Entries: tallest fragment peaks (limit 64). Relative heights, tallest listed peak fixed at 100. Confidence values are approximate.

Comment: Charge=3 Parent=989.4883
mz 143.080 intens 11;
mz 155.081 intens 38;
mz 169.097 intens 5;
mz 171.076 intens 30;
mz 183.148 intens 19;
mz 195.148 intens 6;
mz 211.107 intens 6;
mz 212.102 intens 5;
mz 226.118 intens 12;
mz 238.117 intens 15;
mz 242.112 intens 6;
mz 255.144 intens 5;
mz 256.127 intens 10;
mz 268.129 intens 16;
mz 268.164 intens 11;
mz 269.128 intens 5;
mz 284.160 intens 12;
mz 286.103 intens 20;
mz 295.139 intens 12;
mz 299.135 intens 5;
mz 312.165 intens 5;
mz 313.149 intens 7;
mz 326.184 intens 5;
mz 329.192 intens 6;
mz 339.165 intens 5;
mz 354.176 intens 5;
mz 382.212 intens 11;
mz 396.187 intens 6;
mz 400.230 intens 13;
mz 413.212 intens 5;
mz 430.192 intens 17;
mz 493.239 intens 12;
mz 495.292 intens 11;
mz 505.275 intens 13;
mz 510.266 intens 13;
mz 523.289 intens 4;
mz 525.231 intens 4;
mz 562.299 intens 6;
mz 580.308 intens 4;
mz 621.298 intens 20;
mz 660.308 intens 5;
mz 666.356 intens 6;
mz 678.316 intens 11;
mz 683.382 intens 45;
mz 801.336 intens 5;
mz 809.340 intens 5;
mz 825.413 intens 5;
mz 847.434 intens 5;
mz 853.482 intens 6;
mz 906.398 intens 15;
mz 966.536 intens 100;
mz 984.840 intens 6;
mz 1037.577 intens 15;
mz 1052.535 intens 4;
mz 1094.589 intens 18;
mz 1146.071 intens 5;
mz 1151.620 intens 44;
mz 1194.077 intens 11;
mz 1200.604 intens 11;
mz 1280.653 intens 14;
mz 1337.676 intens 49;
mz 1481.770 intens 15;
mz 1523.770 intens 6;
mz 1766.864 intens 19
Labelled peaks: {"329.192": "y3 +GPR", "400.230": "y4 +A", "683.382": "y7 +P[+15.9949]GI", "853.482": "y9 +GL", "966.536": "y10 +P[+15.9949]", "1037.577": "y11 +A", "1094.589": "y12 +G", "1151.620": "y13 +G", "1280.653": "y14 +E", "1337.676": "y15 +G", "1052.535": "y23²⁺", "1194.077": "y26²⁺ +P[+15.9949]P[+15.9949]G", "155.081": "b2 +GP", "256.127": "b3 +T", "313.149": "b4 +G", "523.289": "b6 +PI", "580.308": "b7 +G", "255.144": "y2-NH3", "312.165": "y3-NH3", "666.356": "y7-NH3", "238.117": "b3-H2O", "295.139": "b4-H2O", "505.275": "b6-H2O", "562.299": "b7-H2O", "495.292": "a6", "143.080": "int(GP[+15.9949]-CO)", "169.097": "int(PA)", "171.076": "int(GP[+15.9949])", "226.118": "int(GPA)", "242.112": "int(QP[+15.9949])", "268.129": "int(P[+15.9949]GP)", "268.164": "int(GPI)", "284.160": "int(IGP[+15.9949])", "286.103": "int(P[+15.9949]GD)", "299.135": "int(GQP[+15.9949])", "339.165": "int(P[+15.9949]GPA)", "354.176": "int(PAGQ)", "396.187": "int(P[+15.9949]GPAG)", "430.192": "int(DKGE)"}
Possible identities:
  GPTGPIGP[+15.9949]P[+15.9949]GPAGQP[+15.9949]GDKGEGGAP[+15.9949]GLP[+15.9949]GIAGPR - 0.35
  GPTGPIGPP[+15.9949]GP[+15.9949]AGQP[+15.9949]GDKGEGGAP[+15.9949]GLP[+15.9949]GIAGPR - 0.35

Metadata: The sample originates from Homo sapiens. Recorded for this sample: material: skin, hip; extract: insoluble ECM fraction (CNBr digest). Digestion enzyme: trypsin. Instrument | LTQ Orbitrap Velos.